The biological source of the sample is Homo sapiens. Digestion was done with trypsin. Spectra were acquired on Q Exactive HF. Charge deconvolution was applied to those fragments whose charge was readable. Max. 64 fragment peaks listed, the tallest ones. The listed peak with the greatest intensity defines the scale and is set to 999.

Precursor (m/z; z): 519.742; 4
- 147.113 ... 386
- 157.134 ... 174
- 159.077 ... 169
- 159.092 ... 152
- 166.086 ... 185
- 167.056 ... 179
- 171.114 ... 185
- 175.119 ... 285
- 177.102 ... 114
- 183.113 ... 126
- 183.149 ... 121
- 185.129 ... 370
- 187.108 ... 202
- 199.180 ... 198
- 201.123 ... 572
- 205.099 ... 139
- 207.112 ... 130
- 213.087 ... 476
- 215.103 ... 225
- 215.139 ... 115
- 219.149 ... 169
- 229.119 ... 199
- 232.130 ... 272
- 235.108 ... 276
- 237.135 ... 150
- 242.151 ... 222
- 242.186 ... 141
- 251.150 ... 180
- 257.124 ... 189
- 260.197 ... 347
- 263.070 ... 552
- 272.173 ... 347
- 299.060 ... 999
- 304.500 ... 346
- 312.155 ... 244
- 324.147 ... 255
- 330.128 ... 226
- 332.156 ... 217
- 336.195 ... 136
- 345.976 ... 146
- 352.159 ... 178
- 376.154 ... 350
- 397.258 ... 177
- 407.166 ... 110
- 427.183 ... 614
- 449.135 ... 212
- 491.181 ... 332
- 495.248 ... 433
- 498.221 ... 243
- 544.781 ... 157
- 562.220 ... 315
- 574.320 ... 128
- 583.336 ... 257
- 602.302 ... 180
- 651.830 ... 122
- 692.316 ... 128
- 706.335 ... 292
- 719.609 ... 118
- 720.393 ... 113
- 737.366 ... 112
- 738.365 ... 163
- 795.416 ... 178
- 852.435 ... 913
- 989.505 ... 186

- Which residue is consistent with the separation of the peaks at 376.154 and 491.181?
  The residue matching the gap of 115.027 is aspartate (D), residue mass 115.027.

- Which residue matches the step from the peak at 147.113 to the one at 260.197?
  Subtraction gives 113.084, which matches the residue mass of leucine or isoleucine (L/I) (113.084).

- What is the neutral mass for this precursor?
  Multiplying (m/z − 1.00728) by 4 gives a neutral mass of 2074.939 Da.

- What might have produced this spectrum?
  M(ox)DIDAPDVDVHGPDWHLK, probability 99%

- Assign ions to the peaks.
  147.113 [y1], 159.092 [imm(W)], 242.186 [y2-H2O], 260.197 [y2], 263.070 [b2], 312.155 [b3-CH4SO], 330.128 [DVD internal], 352.159 [DVH internal], 376.154 [b3], 397.258 [y3], 407.166 [HGPD internal], 427.183 [b4-CH4SO], 491.181 [b4], 495.248 [y8^2], 498.221 [b5-CH4SO], 544.781 [y9^2], 562.220 [b5], 583.336 [y4], 602.302 [y10^2], 651.830 [y11^2], 795.416 [y6], 852.435 [y7], 989.505 [y8]

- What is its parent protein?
  Neuroblast differentiation-associated protein AHNAK (AHNAK, Q09666), residues 2030 to 2047.

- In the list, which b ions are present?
  b2, b3, b4 and b5.